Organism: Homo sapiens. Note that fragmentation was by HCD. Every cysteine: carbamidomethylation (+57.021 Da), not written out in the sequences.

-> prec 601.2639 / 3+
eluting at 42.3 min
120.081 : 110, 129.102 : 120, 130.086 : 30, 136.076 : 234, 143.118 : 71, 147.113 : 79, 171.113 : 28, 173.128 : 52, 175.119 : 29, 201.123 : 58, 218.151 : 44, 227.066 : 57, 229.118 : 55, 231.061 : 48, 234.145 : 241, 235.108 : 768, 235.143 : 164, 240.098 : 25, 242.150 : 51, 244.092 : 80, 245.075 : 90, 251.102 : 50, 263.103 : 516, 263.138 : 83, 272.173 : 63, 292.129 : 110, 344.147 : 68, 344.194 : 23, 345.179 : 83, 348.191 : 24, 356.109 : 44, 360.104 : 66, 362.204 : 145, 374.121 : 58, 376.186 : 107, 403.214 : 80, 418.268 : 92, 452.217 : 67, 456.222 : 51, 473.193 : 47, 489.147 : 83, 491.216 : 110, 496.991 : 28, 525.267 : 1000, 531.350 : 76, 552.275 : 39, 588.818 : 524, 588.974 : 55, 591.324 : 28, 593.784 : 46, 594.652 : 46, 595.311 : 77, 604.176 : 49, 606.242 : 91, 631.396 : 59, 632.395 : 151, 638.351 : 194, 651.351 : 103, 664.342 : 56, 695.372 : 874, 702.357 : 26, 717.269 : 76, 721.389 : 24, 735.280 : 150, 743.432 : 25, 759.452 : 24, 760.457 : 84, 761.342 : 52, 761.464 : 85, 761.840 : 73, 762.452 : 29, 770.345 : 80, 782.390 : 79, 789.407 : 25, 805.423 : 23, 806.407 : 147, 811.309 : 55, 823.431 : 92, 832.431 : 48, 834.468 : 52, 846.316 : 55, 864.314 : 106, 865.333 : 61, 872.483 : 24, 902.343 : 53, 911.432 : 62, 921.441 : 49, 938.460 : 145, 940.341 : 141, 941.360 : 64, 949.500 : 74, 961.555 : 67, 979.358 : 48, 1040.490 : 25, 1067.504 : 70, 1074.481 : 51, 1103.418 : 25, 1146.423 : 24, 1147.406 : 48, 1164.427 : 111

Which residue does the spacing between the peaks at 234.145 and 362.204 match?
A difference of 128.059 is observed; it matches glutamine (Q), residue mass 128.059.

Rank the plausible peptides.
DFLDDEEDQGIYQSK (confidence 0.99)

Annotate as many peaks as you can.
147.11 is y1 | 234.15 is y2 | 362.20 is y3 | 525.27 is y4 | 263.14 is y4++ | 638.35 is y5 | 695.37 is y6 | 348.19 is y6++ | 823.43 is y7 | 938.46 is y8 | 1067.50 is y9 | 770.35 is y13++ | 263.10 is b2 | 376.19 is b3 | 491.22 is b4 | 606.24 is b5 | 735.28 is b6 | 979.36 is b8 | 1164.43 is b10 | 129.10 is y1-H2O | 130.09 is y1-NH3 | 344.19 is y3-H2O | 345.18 is y3-NH3 | 805.42 is y7-H2O | 806.41 is y7-NH3 | 403.21 is y7-H2O++ | 921.44 is y8-NH3 | 761.34 is y13-H2O++ | 761.84 is y13-NH3++ | 717.27 is b6-H2O | 846.32 is b7-H2O | 1146.42 is b10-H2O | 1147.41 is b10-NH3 | 235.11 is a2 | 143.12 is internal GI-CO | 171.11 is internal GI | 201.12 is internal LD-CO | 227.07 is internal DE-H2O | 229.12 is internal LD | 231.06 is internal DD | 244.09 is internal DQ | 245.08 is internal DE | 292.13 is internal YQ | 344.15 is internal LDD | 356.11 is internal DEE-H2O | 360.10 is internal DDE | 374.12 is internal DEE | 489.15 is internal DDEE | 120.08 is immonium F | 136.08 is immonium Y

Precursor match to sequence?
The calculated m/z equals 601.2636; accordingly, the error equals +0.5 ppm.

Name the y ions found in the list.
y1, y2, y3, y4, y5, y6, y7, y8, y9 and y13.

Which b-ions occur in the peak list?
b2, b3, b4, b5, b6, b8 and b10.